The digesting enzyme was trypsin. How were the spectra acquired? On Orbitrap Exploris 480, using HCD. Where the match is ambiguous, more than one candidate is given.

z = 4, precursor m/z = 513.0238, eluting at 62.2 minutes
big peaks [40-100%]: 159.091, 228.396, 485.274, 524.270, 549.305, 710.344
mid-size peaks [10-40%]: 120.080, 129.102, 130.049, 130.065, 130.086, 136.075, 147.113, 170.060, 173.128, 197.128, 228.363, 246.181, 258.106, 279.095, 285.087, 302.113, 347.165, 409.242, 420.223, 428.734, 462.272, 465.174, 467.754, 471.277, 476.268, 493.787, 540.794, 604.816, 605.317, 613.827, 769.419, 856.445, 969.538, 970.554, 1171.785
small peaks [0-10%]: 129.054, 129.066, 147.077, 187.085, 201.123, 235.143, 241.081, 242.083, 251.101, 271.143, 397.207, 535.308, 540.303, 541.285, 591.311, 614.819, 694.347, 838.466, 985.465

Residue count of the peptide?
The peptide is 16 residues long.

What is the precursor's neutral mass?
Multiplying (m/z − 1.00728) by 4 gives a neutral mass of 2048.066 Da.

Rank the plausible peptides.
IKRNEQSLQEIWDYVK, probability 99%

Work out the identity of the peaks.
129.102 -> y1-H2O | 130.086 -> y1-NH3 | 136.075 -> imm. Y | 147.113 -> y1 | 159.091 -> imm. W | 173.128 -> internal-SL-CO | 201.123 -> internal-SL | 246.181 -> y2 | 251.101 -> internal-DY-CO | 258.106 -> internal-EQ | 279.095 -> internal-DY | 302.113 -> internal-WD | 347.165 -> y5-NH3 2+ | 409.242 -> y3 | 420.223 -> b7-NH3 2+ | 428.734 -> b7 2+ | 465.174 -> internal-WDY | 476.268 -> b8-H2O 2+ | 485.274 -> b8 2+ | 524.270 -> y4 | 540.303 -> b9-H2O 2+ | 540.794 -> b9-NH3 2+ | 549.305 -> b9 2+ | 604.816 -> b10-H2O 2+ | 605.317 -> b10-NH3 2+ | 613.827 -> b10 2+ | 710.344 -> y5 | 769.419 -> b6 | 969.538 -> b8

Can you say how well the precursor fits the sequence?
Expected m/z 513.0245; deviation -1.5 ppm.